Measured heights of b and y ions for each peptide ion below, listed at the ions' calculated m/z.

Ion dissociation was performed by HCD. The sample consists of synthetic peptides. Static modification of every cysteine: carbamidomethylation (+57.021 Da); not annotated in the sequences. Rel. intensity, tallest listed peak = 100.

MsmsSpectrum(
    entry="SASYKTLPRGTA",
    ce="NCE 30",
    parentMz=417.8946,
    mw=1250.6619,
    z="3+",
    ions=[(159.0764, 29, "b2"), (246.1084, 4, "b3"), (251.1426, 8, "y5++"), (404.2252, 4, "y4"), (422.2560, 25, "y8++"), (501.2780, 100, "y5"), (503.7876, 6, "y9++"), (547.3036, 28, "y10++"), (582.8222, 17, "y11++"), (614.3621, 22, "y6"), (638.3144, 14, "b6"), (715.4097, 61, "y7"), (843.5047, 21, "y8")]
)

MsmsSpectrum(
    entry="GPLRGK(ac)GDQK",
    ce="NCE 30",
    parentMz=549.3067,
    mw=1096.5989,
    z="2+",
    ions=[(147.1128, 20, "y1"), (155.0815, 1, "b2"), (268.1656, 1, "b3"), (275.1714, 37, "y2"), (412.2247, 5, "b8++"), (424.2667, 4, "b4"), (447.2198, 2, "y4"), (472.2696, 1, "y8++"), (476.2540, 5, "b9++"), (651.3937, 8, "b6"), (674.3468, 3, "y6"), (708.4152, 2, "b7"), (823.4421, 100, "b8"), (951.5007, 20, "b9")]
)

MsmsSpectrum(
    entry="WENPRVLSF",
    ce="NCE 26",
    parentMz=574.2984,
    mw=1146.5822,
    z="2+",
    ions=[(166.0863, 19, "y1"), (253.1183, 29, "y2"), (316.1292, 39, "b2"), (366.2024, 2, "y3"), (391.7008, 2, "b6++"), (430.1721, 12, "b3"), (448.2429, 4, "b7++"), (491.7589, 9, "b8++"), (621.3719, 2, "y5"), (683.3260, 1, "b5"), (718.4246, 49, "y6"), (782.3944, 6, "b6"), (832.4676, 100, "y7"), (895.4785, 28, "b7"), (961.5101, 32, "y8"), (982.5105, 16, "b8")]
)

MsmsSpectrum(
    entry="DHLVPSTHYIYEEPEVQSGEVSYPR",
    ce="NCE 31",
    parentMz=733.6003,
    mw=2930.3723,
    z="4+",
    ions=[(175.1190, 8, "y1"), (253.0931, 63, "b2"), (272.1717, 30, "y2"), (311.1714, 1, "y5++"), (366.1772, 94, "b3"), (435.2350, 23, "y3"), (444.2221, 15, "b8++"), (465.2456, 73, "b4"), (511.7487, 6, "y9++"), (522.2671, 66, "y4"), (525.7538, 24, "b9++"), (561.2829, 1, "y10++"), (562.2984, 1, "b5"), (582.2958, 22, "b10++"), (621.3355, 51, "y5"), (637.3037, 2, "b16+++"), (663.8275, 17, "b11++"), (674.3306, 4, "y12++"), (728.3488, 35, "b12++"), (750.3781, 20, "y6"), (792.8701, 73, "b13++"), (807.3995, 65, "y7"), (841.3965, 6, "b14++"), (887.4370, 4, "b8"), (894.4316, 100, "y8"), (905.9178, 30, "b15++"), (955.4520, 4, "b16++"), (1019.4813, 2, "b17++"), (1022.4902, 44, "y9"), (1050.5004, 7, "b9"), (1163.5844, 14, "b10"), (1250.6012, 2, "y11"), (1326.6477, 5, "b11"), (1455.6903, 6, "b12"), (1584.7329, 12, "b13")]
)

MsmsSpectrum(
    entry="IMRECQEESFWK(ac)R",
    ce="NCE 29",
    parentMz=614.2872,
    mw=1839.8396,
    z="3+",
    ions=[(175.1190, 9, "y1"), (245.1318, 3, "b2"), (266.1555, 3, "y3++"), (339.6897, 12, "y4++"), (345.2245, 22, "y2"), (383.2057, 2, "y5++"), (401.2329, 5, "b3"), (409.6860, 16, "b6++"), (474.2073, 20, "b7++"), (530.2755, 2, "b4"), (531.3038, 70, "y3"), (538.7286, 10, "b8++"), (582.2446, 3, "b9++"), (678.3722, 51, "y4"), (690.3062, 15, "b5"), (765.4042, 100, "y5"), (798.8648, 24, "y11++"), (818.3647, 27, "b6"), (864.3851, 35, "y12++"), (894.4468, 50, "y6"), (947.4073, 26, "b7"), (1023.4894, 19, "y7"), (1076.4500, 13, "b8"), (1163.4819, 12, "b9"), (1310.5504, 2, "b10")]
)

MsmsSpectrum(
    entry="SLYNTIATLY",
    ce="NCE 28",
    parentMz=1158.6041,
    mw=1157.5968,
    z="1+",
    ions=[(201.1234, 9, "b2"), (295.1652, 6, "y2"), (364.1867, 19, "b3"), (396.2129, 4, "y3"), (467.2500, 6, "y4"), (478.2296, 27, "b4"), (579.2773, 100, "b5"), (580.3341, 6, "y5"), (681.3818, 3, "y6"), (692.3614, 57, "b6"), (763.3985, 27, "b7"), (864.4462, 29, "b8"), (977.5302, 10, "b9")]
)

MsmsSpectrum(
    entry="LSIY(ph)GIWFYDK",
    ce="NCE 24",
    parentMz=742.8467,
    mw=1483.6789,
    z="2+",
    ions=[(147.1128, 5, "y1"), (201.1234, 16, "b2"), (262.1397, 12, "y2"), (314.2074, 3, "b3"), (425.2031, 16, "y3"), (557.2371, 13, "b4"), (572.2715, 20, "y4"), (614.2585, 5, "b5"), (642.7886, 100, "y9++"), (686.3047, 41, "y10++"), (727.3426, 5, "b6"), (758.3508, 33, "y5"), (871.4349, 4, "y6"), (913.4219, 6, "b7"), (928.4564, 28, "y7"), (1060.4904, 4, "b8"), (1171.4860, 49, "y8"), (1223.5537, 2, "b9"), (1284.5701, 13, "y9"), (1371.6021, 11, "y10")]
)